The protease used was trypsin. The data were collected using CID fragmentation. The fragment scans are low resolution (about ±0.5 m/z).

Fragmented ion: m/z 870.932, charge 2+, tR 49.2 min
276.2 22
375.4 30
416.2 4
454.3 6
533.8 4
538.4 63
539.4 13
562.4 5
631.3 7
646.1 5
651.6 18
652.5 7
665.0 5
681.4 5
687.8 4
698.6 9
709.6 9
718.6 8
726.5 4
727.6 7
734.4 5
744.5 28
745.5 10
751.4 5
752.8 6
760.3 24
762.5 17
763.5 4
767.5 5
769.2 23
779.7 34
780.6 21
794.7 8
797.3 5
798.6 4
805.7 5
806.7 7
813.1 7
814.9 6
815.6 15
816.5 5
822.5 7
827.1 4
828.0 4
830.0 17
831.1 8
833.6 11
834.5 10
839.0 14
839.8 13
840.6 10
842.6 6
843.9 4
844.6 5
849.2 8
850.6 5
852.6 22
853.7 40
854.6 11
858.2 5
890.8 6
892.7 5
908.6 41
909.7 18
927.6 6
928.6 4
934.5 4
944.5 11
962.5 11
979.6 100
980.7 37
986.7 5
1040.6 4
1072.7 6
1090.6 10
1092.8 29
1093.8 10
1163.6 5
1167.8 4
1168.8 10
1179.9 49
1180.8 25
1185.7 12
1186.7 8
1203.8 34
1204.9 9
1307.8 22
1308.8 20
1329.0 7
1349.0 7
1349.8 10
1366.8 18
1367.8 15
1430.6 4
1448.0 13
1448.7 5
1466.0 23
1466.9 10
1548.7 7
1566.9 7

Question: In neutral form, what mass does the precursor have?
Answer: Applying (m/z − 1.00728) × 2 yields 1739.849 Da.

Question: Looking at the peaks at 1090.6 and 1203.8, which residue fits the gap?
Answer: Peak-to-peak difference 113.2; matches leucine or isoleucine (L/I), residue mass 113.1.

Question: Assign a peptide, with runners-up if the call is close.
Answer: GM[Oxidation]TQQSLAEQLYVTR
Estimated probability: 99%

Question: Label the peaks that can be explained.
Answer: 276.2: y2, 375.4: y3, 416.2: b4-H2O, 538.4: y4, 539.4: y4 13C, 562.4: b5, 631.3: b6-H2O, 651.6: y5, 652.5: y5 13C, 709.6: y12-H2O++, 718.6: y12++, 744.5: b7-H2O, 762.5: b7, 763.5: b7 13C, 769.2: y13++, 779.7: y6, 780.6: y6 13C, 833.6: b8, 842.6: y14++, 908.6: y7, 909.7: y7 13C, 944.5: b9-H2O, 962.5: b9, 979.6: y8, 980.7: y8 13C, 1072.7: b10-H2O, 1090.6: b10, 1092.8: y9, 1093.8: y9 13C, 1179.9: y10, 1180.8: y10 13C, 1185.7: b11-H2O, 1203.8: b11, 1204.9: b11 13C, 1307.8: y11, 1308.8: y11 13C, 1349.8: b12-NH3, 1366.8: b12, 1367.8: b12 13C, 1466.0: b13, 1466.9: b13 13C, 1566.9: b14

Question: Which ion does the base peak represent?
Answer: At m/z 979.6: y8, corresponding to the last 8 residues (AEQLYVTR), charge 1+.

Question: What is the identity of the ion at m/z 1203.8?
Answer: That's b11 at m/z 1203.8, in other words the first 11 residues (GMTQQSLAEQL), charge 1+.

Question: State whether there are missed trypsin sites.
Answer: No.

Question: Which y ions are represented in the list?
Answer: y2, y3, y4, y5, y6, y7, y8, y9, y10, y11, y12, y13 and y14.